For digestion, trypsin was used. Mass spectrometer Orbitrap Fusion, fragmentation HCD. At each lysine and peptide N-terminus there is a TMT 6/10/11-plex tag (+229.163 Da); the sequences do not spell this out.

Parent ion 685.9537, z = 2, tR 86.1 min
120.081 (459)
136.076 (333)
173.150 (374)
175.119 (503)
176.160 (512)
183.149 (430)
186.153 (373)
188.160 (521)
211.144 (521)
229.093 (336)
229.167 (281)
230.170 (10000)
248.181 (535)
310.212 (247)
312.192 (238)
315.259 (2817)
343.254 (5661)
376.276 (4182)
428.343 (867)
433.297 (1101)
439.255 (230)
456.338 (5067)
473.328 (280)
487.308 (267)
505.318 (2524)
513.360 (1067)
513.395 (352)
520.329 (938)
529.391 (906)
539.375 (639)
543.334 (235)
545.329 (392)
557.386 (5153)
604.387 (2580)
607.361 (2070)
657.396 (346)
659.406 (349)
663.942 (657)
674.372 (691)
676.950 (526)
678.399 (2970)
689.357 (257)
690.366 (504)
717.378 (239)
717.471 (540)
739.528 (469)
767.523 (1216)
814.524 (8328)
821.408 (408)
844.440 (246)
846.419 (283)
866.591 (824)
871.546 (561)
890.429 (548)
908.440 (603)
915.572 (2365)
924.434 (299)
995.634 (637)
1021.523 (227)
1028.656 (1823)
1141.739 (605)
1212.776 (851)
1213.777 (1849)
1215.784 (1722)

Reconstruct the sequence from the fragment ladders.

The 2+ precursor at m/z 685.9537 corresponds to a neutral mass of 1369.893 Da.

y fragments, read from the C-terminus, starting with one water and one proton (19.018):
y1 376.276: +357.258 = K(+229.16)
y2 505.318: +129.042 = E
y3 604.387: +99.069 = V
y4 717.471: +113.084 = L/I
y5 814.524: +97.053 = P
y6 915.572: +101.048 = T
y7 1028.656: +113.084 = L/I
Taking the last y ion from MH+ leaves 342.24 = L/I with the terminal +229.16

Start at 1.007 (a proton) and follow the b series from the N-terminus:
b1 343.254: +342.247 = L/I with the terminal +229.16
b2 456.338: +113.084 = L/I
b3 557.386: +101.048 = T
b5 767.523: +210.137 = a gap consistent with L/I + P
b6 866.591: +99.068 = V
b7 995.634: +129.043 = E
Difference between MH+ less water and the last b ion: 357.26 = K(+229.16)

The peptide matched here is LLTPIVEK; its mass is calculated as 1369.895 Da. The steps do not tell L from I, so the letters chosen there are not shown by the ladders.

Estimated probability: 0.99
Identified fragments: internal PI-CO = 183.15 | internal PI = 211.14 | tag ion = 230.17 | internal PIV = 310.21 | internal LTP = 312.19 | a1 = 315.26 | b1 = 343.25 | y1 = 376.28 | a2 = 428.34 | internal PIVE = 439.26 | b2 = 456.34 | y2-H2O = 487.31 | y2 = 505.32 | a3 = 529.39 | b3-H2O = 539.38 | b3 = 557.39 | y3 = 604.39 | p-H2O(2+) = 676.95 | y4 = 717.47 | a5 = 739.53 | b5 = 767.52 | y5 = 814.52 | b6 = 866.59 | y6 = 915.57 | b7 = 995.63 | y7 = 1028.66